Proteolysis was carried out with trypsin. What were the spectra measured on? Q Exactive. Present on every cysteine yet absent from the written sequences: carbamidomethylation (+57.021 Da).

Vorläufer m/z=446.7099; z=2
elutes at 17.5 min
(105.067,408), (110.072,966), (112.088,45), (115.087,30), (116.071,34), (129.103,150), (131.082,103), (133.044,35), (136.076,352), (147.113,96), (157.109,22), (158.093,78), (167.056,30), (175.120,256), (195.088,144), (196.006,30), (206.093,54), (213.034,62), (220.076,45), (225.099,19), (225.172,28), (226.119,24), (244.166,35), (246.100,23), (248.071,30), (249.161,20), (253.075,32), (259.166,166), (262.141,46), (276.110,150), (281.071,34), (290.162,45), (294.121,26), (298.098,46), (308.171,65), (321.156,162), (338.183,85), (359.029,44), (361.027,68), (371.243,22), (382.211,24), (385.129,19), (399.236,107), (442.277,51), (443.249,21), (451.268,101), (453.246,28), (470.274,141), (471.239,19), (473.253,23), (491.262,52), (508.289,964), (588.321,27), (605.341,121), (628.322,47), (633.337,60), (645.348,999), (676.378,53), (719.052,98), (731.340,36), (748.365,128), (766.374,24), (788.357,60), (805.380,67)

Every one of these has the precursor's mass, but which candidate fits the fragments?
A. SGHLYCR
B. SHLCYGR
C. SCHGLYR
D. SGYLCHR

C, which is SCHGLYR.

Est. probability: 99%
Identified fragments: 645.348 y5; 110.072 immonium H; 508.289 y4; 136.076 immonium Y; 175.120 y1; 321.156 y2-NH3; 195.088 HG internal; 451.268 y3; 338.183 y2; 158.093 y1-NH3; 805.380 y6; 308.171 HGL internal; 788.357 y6-NH3; 491.262 y4-NH3; 628.322 y5-NH3; 298.098 CH internal; 112.088 immonium R-NH3; 220.076 a2; 133.044 immonium C(cam); 248.071 b2; 157.109 y1-H2O; 471.239 HGLY internal; 385.129 b3